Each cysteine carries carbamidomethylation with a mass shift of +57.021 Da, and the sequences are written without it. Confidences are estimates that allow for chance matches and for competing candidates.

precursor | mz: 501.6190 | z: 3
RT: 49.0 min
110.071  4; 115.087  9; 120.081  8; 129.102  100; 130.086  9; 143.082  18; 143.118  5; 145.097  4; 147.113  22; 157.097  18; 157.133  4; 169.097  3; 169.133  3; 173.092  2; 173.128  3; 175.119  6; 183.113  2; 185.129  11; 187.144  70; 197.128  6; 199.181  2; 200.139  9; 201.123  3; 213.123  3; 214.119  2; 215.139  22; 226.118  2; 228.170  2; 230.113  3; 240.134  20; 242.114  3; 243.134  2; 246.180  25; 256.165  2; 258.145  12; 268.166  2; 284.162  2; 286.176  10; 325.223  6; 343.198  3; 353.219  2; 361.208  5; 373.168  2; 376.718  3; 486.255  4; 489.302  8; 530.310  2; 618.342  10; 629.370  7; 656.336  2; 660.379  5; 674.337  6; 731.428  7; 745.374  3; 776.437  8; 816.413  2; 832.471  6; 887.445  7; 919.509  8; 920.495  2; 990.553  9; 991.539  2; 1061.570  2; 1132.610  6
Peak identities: 115.087 AA-CO internal | 129.102 a(2) | 130.086 y(1)-NH3 | 143.082 AA internal | 147.113 y(1) | 157.097 b(2) | 157.133 LA-CO internal | 173.128 VT-CO internal | 183.113 VT-H2O internal | 185.129 LA internal | 187.144 TL-CO internal | 197.128 TL-H2O internal | 201.123 VT internal | 214.119 AAA internal | 215.139 TL internal | 228.170 y(2)-H2O | 230.113 AAS internal | 240.134 b(3)-H2O | 243.134 LE internal | 246.180 y(2) | 256.165 LAA internal | 258.145 b(3) | 268.166 TLA-H2O internal | 286.176 TLA internal | 343.198 y(3)-H2O | 353.219 b(4)-H2O | 361.208 y(3) | 486.255 LEKD internal | 489.302 y(4) | 618.342 y(5) | 731.428 y(6) | 832.471 y(7) | 919.509 y(8) | 990.553 y(9) | 1061.570 y(10) | 1132.610 y(11)
Top hit: GVTLAAASTLEKDVK
Posterior probability: 0.99
Matched intensity: 80% | Bond coverage: 13 of 14 | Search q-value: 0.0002 | Residues the ladder does not order: G1-V2

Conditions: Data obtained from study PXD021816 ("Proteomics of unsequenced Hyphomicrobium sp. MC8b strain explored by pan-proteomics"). The sample material stems from Hyphomicrobium sp. MC8b. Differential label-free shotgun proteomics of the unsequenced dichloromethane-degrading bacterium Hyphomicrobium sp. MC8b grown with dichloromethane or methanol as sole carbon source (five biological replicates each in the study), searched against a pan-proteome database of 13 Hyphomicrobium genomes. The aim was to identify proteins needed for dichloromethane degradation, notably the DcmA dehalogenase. Experimental condition: strain: MC8b; material: cells; medium: mineral minimal medium; time: exponential phase; genome: PRJEB40967. The proteins were cleaved with trypsin. Acquisition instrument: Q Exactive HF.